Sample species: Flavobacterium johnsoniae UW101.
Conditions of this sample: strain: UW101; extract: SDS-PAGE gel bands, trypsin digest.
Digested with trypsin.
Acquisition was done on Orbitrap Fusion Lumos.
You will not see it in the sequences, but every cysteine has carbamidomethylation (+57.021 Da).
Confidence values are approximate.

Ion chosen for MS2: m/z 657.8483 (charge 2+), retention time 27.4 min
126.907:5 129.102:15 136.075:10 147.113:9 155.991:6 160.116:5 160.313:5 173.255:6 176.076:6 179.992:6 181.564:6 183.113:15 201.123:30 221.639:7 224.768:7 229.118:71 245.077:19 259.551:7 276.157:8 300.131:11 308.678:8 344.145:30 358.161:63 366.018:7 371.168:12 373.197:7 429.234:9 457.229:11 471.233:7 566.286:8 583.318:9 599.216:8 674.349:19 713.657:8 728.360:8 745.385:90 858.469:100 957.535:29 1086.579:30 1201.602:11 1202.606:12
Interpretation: IDEVLANNAVEK
Assignment confidence: near certain, 99%
Could also be: none close
Mods: none | Molecular formula: C56H95N15O21 | Theoretical neutral mass: 1313.6827 Da | Bond coverage: 8 of 11 | Source protein: Pectin or pectate lyase-like protein Polysaccharide lyase family 1 (Fjoh_2456, A5FH37) | Position in protein: 296-307 | Residues whose order the peaks leave open: N7-V10
Peak annotations:
129.102  y1-H2O
147.113  y1
201.123  a2
229.118  b2
245.077  int DE
276.157  y2
300.131  int ANN
344.145  int DEV
358.161  b3
371.168  int ANNA
373.197  y7 2+
429.234  y4-NH3
457.229  b4
674.349  y6
728.360  y7-NH3
745.385  y7
858.469  y8
957.535  y9
1086.579  y10
1201.602  y11
1202.606  y11 isotope